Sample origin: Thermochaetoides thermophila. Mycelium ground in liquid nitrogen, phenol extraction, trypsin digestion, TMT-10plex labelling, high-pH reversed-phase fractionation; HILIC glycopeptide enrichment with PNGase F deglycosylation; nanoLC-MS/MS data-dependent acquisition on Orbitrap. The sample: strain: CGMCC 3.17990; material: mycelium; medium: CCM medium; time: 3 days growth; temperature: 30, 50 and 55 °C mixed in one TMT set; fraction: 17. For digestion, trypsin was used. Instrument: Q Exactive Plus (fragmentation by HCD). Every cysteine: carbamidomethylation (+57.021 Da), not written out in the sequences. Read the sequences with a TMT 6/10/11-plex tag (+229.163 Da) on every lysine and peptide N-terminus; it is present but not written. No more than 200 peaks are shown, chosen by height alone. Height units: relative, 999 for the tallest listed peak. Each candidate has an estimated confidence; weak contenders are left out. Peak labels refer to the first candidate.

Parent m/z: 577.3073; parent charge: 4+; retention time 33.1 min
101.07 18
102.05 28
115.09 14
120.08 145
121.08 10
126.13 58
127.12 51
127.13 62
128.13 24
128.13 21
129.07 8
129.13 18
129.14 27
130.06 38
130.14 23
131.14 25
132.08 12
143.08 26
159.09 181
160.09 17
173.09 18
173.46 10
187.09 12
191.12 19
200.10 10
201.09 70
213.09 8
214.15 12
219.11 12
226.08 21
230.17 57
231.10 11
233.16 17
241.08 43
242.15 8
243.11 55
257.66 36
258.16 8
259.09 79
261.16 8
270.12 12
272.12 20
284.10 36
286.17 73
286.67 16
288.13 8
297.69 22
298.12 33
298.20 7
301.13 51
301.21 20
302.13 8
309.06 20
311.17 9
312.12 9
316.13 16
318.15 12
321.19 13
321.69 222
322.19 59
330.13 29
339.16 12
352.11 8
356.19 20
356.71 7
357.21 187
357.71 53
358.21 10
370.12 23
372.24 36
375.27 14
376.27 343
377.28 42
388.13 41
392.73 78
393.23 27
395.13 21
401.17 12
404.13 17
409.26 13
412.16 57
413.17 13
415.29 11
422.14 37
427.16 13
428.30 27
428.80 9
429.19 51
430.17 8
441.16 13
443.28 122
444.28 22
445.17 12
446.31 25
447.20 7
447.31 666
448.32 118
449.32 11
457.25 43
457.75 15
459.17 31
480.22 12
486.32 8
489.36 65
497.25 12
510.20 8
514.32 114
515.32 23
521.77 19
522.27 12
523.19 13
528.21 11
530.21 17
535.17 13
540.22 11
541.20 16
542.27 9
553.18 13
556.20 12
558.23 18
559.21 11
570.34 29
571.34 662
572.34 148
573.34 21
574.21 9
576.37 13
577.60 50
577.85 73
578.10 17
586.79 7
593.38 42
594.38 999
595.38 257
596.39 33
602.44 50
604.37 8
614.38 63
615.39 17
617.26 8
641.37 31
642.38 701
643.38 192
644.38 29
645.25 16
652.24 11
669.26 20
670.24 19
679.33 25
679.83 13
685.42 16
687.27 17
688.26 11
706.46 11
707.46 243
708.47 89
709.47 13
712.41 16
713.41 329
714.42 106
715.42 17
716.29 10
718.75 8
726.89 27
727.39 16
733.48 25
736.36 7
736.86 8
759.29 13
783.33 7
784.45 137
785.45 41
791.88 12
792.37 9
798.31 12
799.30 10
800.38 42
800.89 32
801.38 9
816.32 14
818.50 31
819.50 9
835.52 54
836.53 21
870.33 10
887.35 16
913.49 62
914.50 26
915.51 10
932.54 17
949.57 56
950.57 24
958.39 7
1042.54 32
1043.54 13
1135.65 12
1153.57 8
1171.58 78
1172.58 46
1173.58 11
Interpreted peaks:
376.27  y1
447.31  y2
594.38  y3
297.69  y3++
707.46  y4
835.52  y5
949.57  y6
1135.65  y7
301.21  b1
372.24  b2
443.28  b3
514.32  b4
571.34  b5
642.38  b6
713.41  b7
784.45  b8
913.49  b9
1042.54  b10
1171.58  b11
576.37  y3-H2O
818.50  y5-NH3
932.54  y6-NH3
1153.57  b11-H2O
415.29  a3
486.32  a4
614.38  a6
685.42  a7
115.09  internal-AA-CO
129.07  internal-AG
143.08  internal-AA
173.09  internal-AE-CO
191.12  internal-FA-CO
200.10  internal-AAG
201.09  internal-AE
214.15  internal-QL-CO
219.11  internal-FA
231.10  internal-EE-CO
233.16  internal-LF-CO
241.08  internal-EE-H2O
242.15  internal-QL
243.11  internal-NQ
259.09  internal-EE
261.16  internal-LF
272.12  internal-AAE
288.13  internal-EW-CO
298.12  internal-EW-H2O
301.13  internal-WN
312.12  internal-AEE-H2O
316.13  internal-EW
330.13  internal-AEE
356.19  internal-NQL
370.12  internal-EEE-H2O
388.13  internal-EEE
401.17  internal-AAEE
412.16  internal-EWN-H2O
427.16  internal-EEW-H2O
429.19  internal-WNQ
430.17  internal-EWN
445.17  internal-EEW
459.17  internal-AEEE
542.27  internal-WNQL
558.23  internal-EWNQ
559.21  internal-EEWN
574.21  internal-EEEW
101.07  immonium Q
102.05  immonium E
120.08  immonium F
159.09  immonium W
230.17  whole tag
126.13  tag reporter
127.12  tag reporter
127.13  tag reporter
128.13  tag reporter
128.13  tag reporter
129.13  tag reporter
129.14  tag reporter
130.14  tag reporter
131.14  tag reporter
121.08  immonium F 13C
160.09  immonium W 13C
298.20  y3++ 13C
302.13  internal-WN 13C
377.28  y1 13C
413.17  internal-EWN-H2O 13C
444.28  b3 13C
448.32  y2 13C
449.32  y2 13C2
515.32  b4 13C
572.34  b5 13C
573.34  b5 13C2
595.38  y3 13C
596.39  y3 13C2
615.39  a6 13C
643.38  b6 13C
644.38  b6 13C2
708.47  y4 13C
709.47  y4 13C2
714.42  b7 13C
715.42  b7 13C2
785.45  b8 13C
819.50  y5-NH3 13C
836.53  y5 13C
914.50  b9 13C
950.57  y6 13C
1043.54  b10 13C
1172.58  b11 13C
1173.58  b11 13C2
Peptide call: AAAAGAAAEEEWNQLFAK [secure]
Modifications: only the fixed ones; Elemental formula: C98[13C]8H162N24[15N]2O31; Share of listed intensity explained: 78%; Neutral mass: 2305.200 Da